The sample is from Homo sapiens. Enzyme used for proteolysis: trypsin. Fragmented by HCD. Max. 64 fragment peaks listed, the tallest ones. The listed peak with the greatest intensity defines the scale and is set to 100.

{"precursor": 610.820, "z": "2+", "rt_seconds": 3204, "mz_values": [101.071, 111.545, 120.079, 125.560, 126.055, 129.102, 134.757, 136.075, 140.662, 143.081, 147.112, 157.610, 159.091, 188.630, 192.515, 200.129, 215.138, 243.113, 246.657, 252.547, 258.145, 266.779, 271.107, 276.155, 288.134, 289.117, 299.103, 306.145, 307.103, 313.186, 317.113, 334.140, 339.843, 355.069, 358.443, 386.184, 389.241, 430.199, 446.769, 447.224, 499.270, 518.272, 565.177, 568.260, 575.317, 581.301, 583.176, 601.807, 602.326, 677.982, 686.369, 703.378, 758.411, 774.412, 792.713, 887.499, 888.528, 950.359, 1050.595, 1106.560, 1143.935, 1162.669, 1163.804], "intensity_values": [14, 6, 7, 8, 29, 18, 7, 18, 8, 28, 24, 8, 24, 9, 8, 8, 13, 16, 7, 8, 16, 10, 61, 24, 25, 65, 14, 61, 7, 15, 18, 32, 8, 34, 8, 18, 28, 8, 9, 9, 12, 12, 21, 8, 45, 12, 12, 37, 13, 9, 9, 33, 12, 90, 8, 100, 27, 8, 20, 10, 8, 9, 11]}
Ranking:
- [Acetyl]-QYLAQWLEK (0.99)
Modified residues: acetylation on the N-terminus
Formula: C58H85N13O16
Theoretical neutral mass: 1219.6237 Da
Share of listed intensity explained: 50%
Bond coverage: 7 of 8
Protein match: Signal transducer and activator of transcription 1-alpha/beta (STAT1, P42224)
Position in protein: 32-40
Protein's organism: Homo sapiens
Observed mass: 1219.625 Da
Identified fragments:
* 101.07 = Imm-Q
* 129.10 = y1-H2O
* 136.08 = Imm-Y
* 143.08 = a1
* 147.11 = y1
* 159.09 = Imm-W
* 258.15 = y2-H2O
* 276.16 = y2
* 306.15 = a2
* 313.19 = int. LAQ
* 317.11 = b2-NH3
* 334.14 = b2
* 386.18 = int. AQW
* 389.24 = y3
* 430.20 = b3-NH3
* 447.22 = b3
* 499.27 = int. LAQW
* 575.32 = y4
* 703.38 = y5
* 774.41 = y6
* 887.50 = y7